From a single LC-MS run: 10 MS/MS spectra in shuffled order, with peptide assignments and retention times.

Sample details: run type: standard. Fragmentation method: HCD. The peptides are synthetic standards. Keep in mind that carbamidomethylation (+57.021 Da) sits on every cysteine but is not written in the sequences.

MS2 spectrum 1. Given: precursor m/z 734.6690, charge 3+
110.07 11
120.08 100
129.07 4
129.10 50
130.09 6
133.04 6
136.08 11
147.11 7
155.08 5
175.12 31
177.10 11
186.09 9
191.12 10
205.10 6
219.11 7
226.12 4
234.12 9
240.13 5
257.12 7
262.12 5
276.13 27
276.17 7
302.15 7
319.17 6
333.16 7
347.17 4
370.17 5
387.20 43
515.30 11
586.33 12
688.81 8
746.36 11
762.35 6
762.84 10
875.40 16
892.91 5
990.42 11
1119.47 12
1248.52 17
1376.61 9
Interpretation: AGFAANFFKEEDECAKPDR
Assignment confidence: confident, 99%
Annotation: y_1 +R at 175.12; y_3 +PD at 387.20; y_4 +K at 515.30; y_5 +A at 586.33; y_6 +C at 746.36; y_7 +E at 875.40; y_8 +D at 990.42; y_9 +E at 1119.47; y_10 +E at 1248.52; y_11 +K at 1376.61; y_11^2 at 688.81; y_12^2 +F at 762.35; y_14^2 +NF at 892.91; b_2 +AG at 129.07; b_3 +F at 276.13; b_4 +A at 347.17; y_3-NH3 at 370.17; a_4 at 319.17; int GF-CO at 177.10; int AN at 186.09; int FA-CO at 191.12; int GF at 205.10; int FA at 219.11; int NF-CO at 234.12; int AAN at 257.12; int NF at 262.12; int FK at 276.17; int ANF at 333.16; immonium F at 120.08; immonium C(cam) at 133.04
Eluted at 36.2 min

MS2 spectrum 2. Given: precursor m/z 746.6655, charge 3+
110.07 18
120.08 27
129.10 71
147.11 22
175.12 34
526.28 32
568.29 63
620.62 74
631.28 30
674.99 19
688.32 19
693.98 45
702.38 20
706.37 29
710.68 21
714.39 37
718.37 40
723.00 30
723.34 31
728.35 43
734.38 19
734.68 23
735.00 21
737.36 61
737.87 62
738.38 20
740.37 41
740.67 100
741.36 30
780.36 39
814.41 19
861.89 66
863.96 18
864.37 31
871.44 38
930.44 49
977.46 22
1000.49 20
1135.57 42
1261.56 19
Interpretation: ASGYHYNALTCEGCKGFFR
Assignment confidence: confident, 99%
Annotation: y_1 +R at 175.12; y_4 +GFF at 526.28; y_6 +CK at 814.41; y_7 +G at 871.44; y_8 +E at 1000.49; y_10 +TC at 1261.56; y_10^2 at 631.28; y_12^2 +AL at 723.34; y_13^2 +N at 780.36; y_14^2 +Y at 861.89; y_15^2 +H at 930.44; y_17^3 +GY at 693.98; y_18^3 +S at 723.00; b_8 at 864.37; b_9 +L at 977.46; precursor-H2O^3 at 740.67; immonium H at 110.07; immonium F at 120.08
Eluted at 33.5 min

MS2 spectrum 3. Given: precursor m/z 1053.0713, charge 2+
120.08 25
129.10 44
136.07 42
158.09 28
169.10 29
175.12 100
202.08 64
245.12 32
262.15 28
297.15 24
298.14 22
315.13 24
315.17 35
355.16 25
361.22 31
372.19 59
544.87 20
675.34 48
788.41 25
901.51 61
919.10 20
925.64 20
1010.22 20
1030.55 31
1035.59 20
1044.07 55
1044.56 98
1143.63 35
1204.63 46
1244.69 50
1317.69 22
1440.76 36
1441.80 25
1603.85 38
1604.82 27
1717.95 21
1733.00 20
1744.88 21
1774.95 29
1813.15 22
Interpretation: NSLGLYGRTIELLGQEVSR
Assignment confidence: confident, 99%
Annotation: y_1 +R at 175.12; y_2 +S at 262.15; y_3 +V at 361.22; y_6 +GQE at 675.34; y_8 +LL at 901.51; y_9 +E at 1030.55; y_10 +I at 1143.63; y_11 +T at 1244.69; b_2 +NS at 202.08; b_3 +L at 315.17; b_4 +G at 372.19; b_11 at 1204.63; y_1-NH3 at 158.09; y_2-NH3 at 245.12; y_13-NH3 at 1440.76; y_14-NH3 at 1603.85; b_3-H2O at 297.15; b_3-NH3 at 298.14; b_4-NH3 at 355.16; precursor-H2O^2 at 1044.07; precursor-NH3^2 at 1044.56; int GQE at 315.13; immonium Y at 136.07
Eluted at 50.8 min

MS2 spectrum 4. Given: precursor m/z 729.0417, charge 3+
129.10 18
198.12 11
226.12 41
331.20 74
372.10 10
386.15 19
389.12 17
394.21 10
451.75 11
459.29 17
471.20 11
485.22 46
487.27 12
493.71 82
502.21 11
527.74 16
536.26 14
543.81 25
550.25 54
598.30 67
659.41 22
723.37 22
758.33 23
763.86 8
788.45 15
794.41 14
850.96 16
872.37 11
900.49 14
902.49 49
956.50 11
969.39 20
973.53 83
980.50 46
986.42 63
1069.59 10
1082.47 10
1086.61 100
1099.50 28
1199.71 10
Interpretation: PQCVICNNILANESLKPSK
Assignment confidence: confident, 99%
Annotation: y_3 +PSK at 331.20; y_4 +K at 459.29; y_6 +SL at 659.41; y_7 +E at 788.45; y_8 +N at 902.49; y_8^2 at 451.75; y_9 +A at 973.53; y_9^2 at 487.27; y_10 +L at 1086.61; y_10^2 at 543.81; y_11 +I at 1199.71; y_14^2 +CNN at 794.41; y_15^2 +I at 850.96; y_16^2 +V at 900.49; y_17^2 +C at 980.50; b_2 +PQ at 226.12; b_3 +C at 386.15; b_4 +V at 485.22; b_5 +I at 598.30; b_6 +C at 758.33; b_7 +N at 872.37; b_8 +N at 986.42; b_9 +I at 1099.50; y_1-H2O at 129.10; y_9-NH3 at 956.50; y_10-NH3 at 1069.59; b_8-NH3 at 969.39; b_9-NH3 at 1082.47; a_2 at 198.12; precursor-NH3^3 at 723.37; int CNN at 389.12; int ICNN at 502.21
Eluted at 36.6 min

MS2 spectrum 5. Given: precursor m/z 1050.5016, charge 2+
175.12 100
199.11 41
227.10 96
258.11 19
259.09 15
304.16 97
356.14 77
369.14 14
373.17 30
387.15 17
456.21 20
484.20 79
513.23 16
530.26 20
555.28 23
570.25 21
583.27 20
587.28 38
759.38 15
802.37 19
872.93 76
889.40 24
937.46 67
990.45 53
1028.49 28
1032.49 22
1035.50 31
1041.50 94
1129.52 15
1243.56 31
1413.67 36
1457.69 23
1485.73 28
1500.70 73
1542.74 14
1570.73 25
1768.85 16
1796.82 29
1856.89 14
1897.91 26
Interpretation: PEEQVSGLNRTSSQGPEER
Assignment confidence: confident, 99%
Annotation: y_1 +R at 175.12; y_2 +E at 304.16; y_4 +PE at 530.26; y_5 +G at 587.28; y_7 +SQ at 802.37; y_8 +S at 889.40; y_9 +T at 990.45; y_14^2 at 759.38; y_16^2 +QV at 872.93; y_17^2 +E at 937.46; b_2 +PE at 227.10; b_3 +E at 356.14; b_4 +Q at 484.20; b_5 +V at 583.27; b_15 at 1570.73; b_17 +PE at 1796.82; y_4-NH3 at 513.23; y_5-NH3 at 570.25; y_10-NH3 at 1129.52; y_11-NH3 at 1243.56; y_13-NH3 at 1413.67; y_14-NH3 at 1500.70; y_17-NH3 at 1856.89; a_2 at 199.11; a_4 at 456.21; a_5 at 555.28; a_17 at 1768.85; precursor-H2O^2 at 1041.50; int EQ at 258.11; int EE at 259.09; int EEQ-H2O at 369.14; int EEQ at 387.15
Eluted at 20.6 min

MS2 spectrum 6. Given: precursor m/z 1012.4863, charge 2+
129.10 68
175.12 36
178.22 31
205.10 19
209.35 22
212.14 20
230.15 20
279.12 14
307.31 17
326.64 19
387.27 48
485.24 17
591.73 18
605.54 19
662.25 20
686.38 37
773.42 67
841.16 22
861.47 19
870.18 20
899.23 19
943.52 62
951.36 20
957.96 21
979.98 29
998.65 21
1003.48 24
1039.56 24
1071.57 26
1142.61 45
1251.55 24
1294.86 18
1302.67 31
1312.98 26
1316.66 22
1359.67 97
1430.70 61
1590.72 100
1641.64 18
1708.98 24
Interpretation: FGTKCAGCAQGISPSDLVR
Assignment confidence: confident, 99%
Annotation: y_1 +R at 175.12; y_3 +LV at 387.27; y_6 +PSD at 686.38; y_7 +S at 773.42; y_9 +GI at 943.52; y_10 +Q at 1071.57; y_11 +A at 1142.61; y_12 +C at 1302.67; y_13 +G at 1359.67; y_14 +A at 1430.70; y_15 +C at 1590.72; b_2 +FG at 205.10; b_12 at 1251.55; precursor-H2O^2 at 1003.48; int TK-H2O at 212.14; int TK at 230.15
Eluted at 34.0 min

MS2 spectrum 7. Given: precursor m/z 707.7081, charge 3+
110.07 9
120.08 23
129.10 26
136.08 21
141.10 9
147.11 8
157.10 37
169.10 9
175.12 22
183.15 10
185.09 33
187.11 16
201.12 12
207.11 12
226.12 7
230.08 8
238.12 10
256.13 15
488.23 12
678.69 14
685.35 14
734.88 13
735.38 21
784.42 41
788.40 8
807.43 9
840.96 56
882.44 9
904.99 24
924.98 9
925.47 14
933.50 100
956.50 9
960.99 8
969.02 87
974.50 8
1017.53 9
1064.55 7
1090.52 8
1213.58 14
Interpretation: SPAGQLVVRPCPAFFYGVR
Assignment confidence: confident, 99%
Annotation: y_1 +R at 175.12; y_6 at 788.40; y_8 +PA at 956.50; y_10 +PC at 1213.58; y_11^2 +R at 685.35; y_12^2 +V at 734.88; y_13^2 +V at 784.42; y_14^2 +L at 840.96; y_15^2 +Q at 904.99; y_16^2 +G at 933.50; y_17^2 +A at 969.02; y_18^2 +P at 1017.53; y_18^3 at 678.69; b_2 +SP at 185.09; b_3 +A at 256.13; y_16-NH3^2 at 924.98; b_3-H2O at 238.12; a_2 at 157.10; int PA-CO at 141.10; int PA at 169.10; int PAG at 226.12; immonium F at 120.08; immonium Y at 136.08; y_12^2 isotope at 735.38
Eluted at 45.0 min

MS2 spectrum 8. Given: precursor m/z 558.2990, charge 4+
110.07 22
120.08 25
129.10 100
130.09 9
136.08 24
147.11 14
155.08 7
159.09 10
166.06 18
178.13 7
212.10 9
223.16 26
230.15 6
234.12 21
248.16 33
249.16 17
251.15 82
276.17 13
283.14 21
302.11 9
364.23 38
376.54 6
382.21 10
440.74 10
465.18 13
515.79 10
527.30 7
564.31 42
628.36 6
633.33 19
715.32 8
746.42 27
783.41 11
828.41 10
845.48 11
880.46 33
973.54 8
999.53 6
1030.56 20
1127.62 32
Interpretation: LHIYWDFKPGGAVINRDTK
Assignment confidence: confident, 99%
Annotation: y_1 +K at 147.11; y_2 +T at 248.16; y_5 +NRD at 633.33; y_6 +I at 746.42; y_7 +V at 845.48; y_9 +GA at 973.54; y_10 +G at 1030.56; y_10^2 at 515.79; y_11 +P at 1127.62; y_11^2 at 564.31; y_11^3 at 376.54; y_12^2 +K at 628.36; b_2 +LH at 251.15; b_3 +I at 364.23; b_4 +Y at 527.30; b_6 +WD at 828.41; y_1-H2O at 129.10; y_1-NH3 at 130.09; y_2-H2O at 230.15; a_2 at 223.16; int PG at 155.08; int PGG at 212.10; int FK at 276.17; int PGGA at 283.14; int WD at 302.11; int PGGAV at 382.21; int YWD at 465.18; immonium H at 110.07; immonium F at 120.08; immonium Y at 136.08; immonium W at 159.09
Eluted at 39.1 min

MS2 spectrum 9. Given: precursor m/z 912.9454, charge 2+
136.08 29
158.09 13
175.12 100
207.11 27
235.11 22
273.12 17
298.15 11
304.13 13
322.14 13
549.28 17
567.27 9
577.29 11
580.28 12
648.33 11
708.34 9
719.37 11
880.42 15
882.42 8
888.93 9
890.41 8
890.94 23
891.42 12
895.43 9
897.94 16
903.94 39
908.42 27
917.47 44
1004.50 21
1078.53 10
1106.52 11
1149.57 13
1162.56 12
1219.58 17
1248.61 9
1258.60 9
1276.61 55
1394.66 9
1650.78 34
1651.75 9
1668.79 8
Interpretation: YASARGGGTSPTAASSLDR
Assignment confidence: confident, 99%
Annotation: y_1 +R at 175.12; y_5 at 577.29; y_6 +A at 648.33; y_7 +A at 719.37; y_9 +PT at 917.47; y_10 +S at 1004.50; y_12 +GT at 1162.56; y_13 +G at 1219.58; y_14 +G at 1276.61; b_2 +YA at 235.11; b_3 +S at 322.14; b_5 +AR at 549.28; b_10 at 908.42; b_12 +PT at 1106.52; b_14 +AA at 1248.61; b_18 at 1650.78; y_1-NH3 at 158.09; y_2-NH3 at 273.12; y_14-H2O at 1258.60; y_15-NH3^2 at 708.34; b_3-H2O at 304.13; b_10-H2O at 890.41; b_13-H2O^2 at 580.28; a_2 at 207.11; a_10 at 880.42; a_12 at 1078.53; precursor-H2O^2 at 903.94; immonium Y at 136.08
Eluted at 20.1 min

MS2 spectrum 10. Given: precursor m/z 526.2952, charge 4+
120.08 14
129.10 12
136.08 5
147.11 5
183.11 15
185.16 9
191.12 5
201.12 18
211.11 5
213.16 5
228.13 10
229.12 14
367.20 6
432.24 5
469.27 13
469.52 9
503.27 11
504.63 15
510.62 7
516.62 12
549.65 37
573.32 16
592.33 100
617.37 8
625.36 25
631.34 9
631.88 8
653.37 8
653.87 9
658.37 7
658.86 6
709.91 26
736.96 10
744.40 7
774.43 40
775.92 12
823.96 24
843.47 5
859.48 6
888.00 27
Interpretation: EVVGAVELLLSYRRPSGEK
Assignment confidence: confident, 99%
Annotation: y_1 +K at 147.11; y_11^2 at 653.37; y_12^2 +L at 709.91; y_13^2 +E at 774.43; y_13^3 at 516.62; y_14^2 +V at 823.96; y_14^3 at 549.65; y_15^2 +A at 859.48; y_15^3 at 573.32; y_16^2 +G at 888.00; y_16^3 at 592.33; y_17^3 +V at 625.36; y_17^4 at 469.27; y_18^3 +V at 658.37; b_2 +EV at 229.12; y_1-H2O at 129.10; b_2-H2O at 211.11; b_4-H2O at 367.20; a_2 at 201.12; int VGA at 228.13; immonium Y at 136.08; y_17^4 isotope at 469.52; y_11^2 isotope at 653.87
Eluted at 46.5 min